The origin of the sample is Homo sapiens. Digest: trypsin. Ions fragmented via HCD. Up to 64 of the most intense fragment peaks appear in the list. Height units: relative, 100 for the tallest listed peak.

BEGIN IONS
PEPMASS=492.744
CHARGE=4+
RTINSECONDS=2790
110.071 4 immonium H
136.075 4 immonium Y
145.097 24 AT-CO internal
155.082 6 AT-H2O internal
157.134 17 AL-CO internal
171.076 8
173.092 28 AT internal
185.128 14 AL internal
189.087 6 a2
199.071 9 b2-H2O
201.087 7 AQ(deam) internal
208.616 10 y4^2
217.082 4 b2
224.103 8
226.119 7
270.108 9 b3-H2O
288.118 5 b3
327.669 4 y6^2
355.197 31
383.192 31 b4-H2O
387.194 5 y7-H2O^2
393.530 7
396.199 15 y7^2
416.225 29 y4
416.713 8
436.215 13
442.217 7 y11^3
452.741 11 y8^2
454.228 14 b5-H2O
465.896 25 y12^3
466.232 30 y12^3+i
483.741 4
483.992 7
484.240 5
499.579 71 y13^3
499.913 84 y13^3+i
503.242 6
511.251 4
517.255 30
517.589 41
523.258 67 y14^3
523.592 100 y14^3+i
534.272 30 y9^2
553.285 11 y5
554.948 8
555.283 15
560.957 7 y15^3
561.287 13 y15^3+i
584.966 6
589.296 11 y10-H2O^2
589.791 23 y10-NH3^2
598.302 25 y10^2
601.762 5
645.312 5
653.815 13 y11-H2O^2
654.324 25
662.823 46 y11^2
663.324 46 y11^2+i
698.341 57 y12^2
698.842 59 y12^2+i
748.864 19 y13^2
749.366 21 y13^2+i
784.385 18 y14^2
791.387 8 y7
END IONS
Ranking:
  ESALATAQ(deam)QYLHTHPSGR (0.90)
  ESALATAQQ(deam)YLHTHPSGR (0.05)
PTMs: deamidation on Q8
Monoisotopic mass: 1966.9497 Da
Explained intensity: 81%
Cleavages seen: 13 of 17
From protein: Advillin (AVIL, O75366)
Measured neutral mass: 1966.947 Da
Residues the ladder does not order: E1-S2, P15-R18